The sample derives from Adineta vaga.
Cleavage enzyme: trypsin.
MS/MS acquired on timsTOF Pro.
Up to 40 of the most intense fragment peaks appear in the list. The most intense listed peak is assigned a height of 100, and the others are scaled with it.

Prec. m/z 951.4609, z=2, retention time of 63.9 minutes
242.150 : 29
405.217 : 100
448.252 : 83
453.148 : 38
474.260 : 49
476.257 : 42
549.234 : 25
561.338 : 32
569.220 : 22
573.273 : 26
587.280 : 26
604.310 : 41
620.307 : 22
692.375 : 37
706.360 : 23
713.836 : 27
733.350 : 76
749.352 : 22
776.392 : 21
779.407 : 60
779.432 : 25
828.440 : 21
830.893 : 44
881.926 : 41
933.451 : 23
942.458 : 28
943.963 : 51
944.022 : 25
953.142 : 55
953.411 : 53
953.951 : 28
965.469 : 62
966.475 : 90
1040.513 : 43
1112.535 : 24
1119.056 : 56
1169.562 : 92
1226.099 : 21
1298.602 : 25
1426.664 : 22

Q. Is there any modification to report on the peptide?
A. Yes, report oxidation on M12.

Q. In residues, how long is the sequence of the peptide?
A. Residue count: 17.

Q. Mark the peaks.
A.
692.38,y6+
779.41,y7+
965.47,y9+
1112.54,y10+
1169.56,y11+
1298.60,y12+
1426.66,y13+
713.84,y13++
749.35,y14++
830.89,y15++
242.15,b2+
405.22,b3+
476.26,b4+
604.31,b5+
733.35,b6+
587.28,b5-NH3+
448.25,a4+
942.46,precursor-H2O++

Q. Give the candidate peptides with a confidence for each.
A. {"LQYAQEGFGESM[Oxidation]LAVSR": "99%"}

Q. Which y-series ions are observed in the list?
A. y6, y7, y9, y10, y11, y12, y13, y14 and y15.